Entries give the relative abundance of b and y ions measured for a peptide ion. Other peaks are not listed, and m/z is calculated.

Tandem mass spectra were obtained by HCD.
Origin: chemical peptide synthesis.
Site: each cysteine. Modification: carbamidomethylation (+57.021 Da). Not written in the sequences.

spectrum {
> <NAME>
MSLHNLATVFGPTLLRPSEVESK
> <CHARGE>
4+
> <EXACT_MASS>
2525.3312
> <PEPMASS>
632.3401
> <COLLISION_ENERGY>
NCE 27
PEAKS
147.113;3% y1
234.145;8% y2
348.679;1% b6^2
363.187;1% y3
384.197;3% b7^2
434.721;5% b8^2
452.589;22% y12^3
462.256;3% y4
471.596;2% y13^3
484.255;4% b9^2
520.619;8% y14^3
522.788;5% y9^2
579.330;4% y10^2
583.266;2% b5
629.854;7% y11^2
678.380;45% y12^2
696.350;5% b6
706.891;79% y13^2
767.387;9% b7
775.383;3% y7
780.425;100% y14^2
799.104;2% y22^3
829.959;11% y15^2
868.435;18% b8
880.483;19% y16^2
967.503;9% b9
1114.571;2% b10
1171.593;2% b11
}

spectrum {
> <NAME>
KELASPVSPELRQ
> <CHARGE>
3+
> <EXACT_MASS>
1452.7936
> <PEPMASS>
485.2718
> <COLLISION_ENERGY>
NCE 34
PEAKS
147.076;17% y1
258.145;3% b2
265.153;1% b5^2
273.156;1% y4^2
303.178;4% y2
313.679;8% b6^2
321.682;90% y5^2
363.213;1% b7^2
365.198;14% y6^2
371.229;3% b3
406.729;4% b8^2
416.262;43% y3
442.266;6% b4
455.256;1% b9^2
463.259;1% y8^2
529.298;79% b5
545.304;38% y4
598.835;3% y11^2
626.351;11% b6
642.357;100% y5
654.370;1% b12^2
725.419;25% b7
729.389;69% y6
812.451;6% b8
828.457;5% y7
925.510;1% y8
}

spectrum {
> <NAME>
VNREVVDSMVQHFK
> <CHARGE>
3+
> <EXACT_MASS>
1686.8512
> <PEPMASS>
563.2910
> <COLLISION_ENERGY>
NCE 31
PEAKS
147.113;42% y1
250.135;7% b4^2
294.181;39% y2
299.669;7% b5^2
329.687;8% y5^2
370.220;5% b3
395.207;6% y6^2
406.717;8% b7^2
431.240;42% y3
438.723;28% y7^2
496.237;26% y8^2
499.262;30% b4
559.299;40% y4
598.331;100% b5
658.367;96% y5
697.399;27% b6
789.408;26% y6
794.899;16% y13^2
812.426;54% b7
876.440;37% y7
899.458;53% b8
991.467;45% y8
1030.499;37% b9
1257.626;7% b11
}

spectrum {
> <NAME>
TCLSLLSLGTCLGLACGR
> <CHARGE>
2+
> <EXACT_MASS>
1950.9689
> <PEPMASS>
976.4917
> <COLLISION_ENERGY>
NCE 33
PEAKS
175.119;10% y1
232.140;6% y2
262.086;34% b2
375.170;16% b3
392.171;15% y3
462.202;14% b4
463.208;19% y4
575.286;9% b5
576.292;8% y5
633.314;22% y6
688.370;3% b6
746.398;11% y7
906.428;18% y8
1007.476;21% y9
1064.498;100% y10
1177.582;32% y11
1264.614;96% y12
1377.698;41% y13
1490.782;8% y14
1577.814;9% y15
}

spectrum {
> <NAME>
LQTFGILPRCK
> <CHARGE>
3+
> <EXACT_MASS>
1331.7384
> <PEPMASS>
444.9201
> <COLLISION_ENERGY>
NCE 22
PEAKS
242.150;21% b2
280.652;1% y4^2
337.194;2% y5^2
343.198;2% b3
393.736;1% y6^2
422.247;8% y7^2
495.781;13% y8^2
546.305;100% y9^2
560.297;10% y4
593.824;1% b10^2
610.334;21% y10^2
660.372;1% b6
673.381;5% y5
786.465;1% y6
843.487;5% y7
990.555;1% y8
}

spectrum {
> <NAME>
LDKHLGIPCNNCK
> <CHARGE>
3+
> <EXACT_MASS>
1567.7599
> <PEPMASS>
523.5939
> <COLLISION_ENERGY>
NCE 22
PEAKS
147.113;1% y1
229.118;3% b2
304.182;1% b5^2
307.143;1% y2
332.692;4% b6^2
389.235;47% b7^2
396.660;100% y6^2
421.186;1% y3
437.761;2% b8^2
453.202;2% y7^2
481.713;1% y8^2
494.272;2% b4
517.776;3% b9^2
535.229;3% y4
538.255;1% y9^2
606.784;2% y10^2
607.356;2% b5
664.378;9% b6
670.832;6% y11^2
695.260;4% y5
711.834;1% b12^2
728.345;5% y12^2
777.462;29% b7
792.313;45% y6
962.418;1% y8
}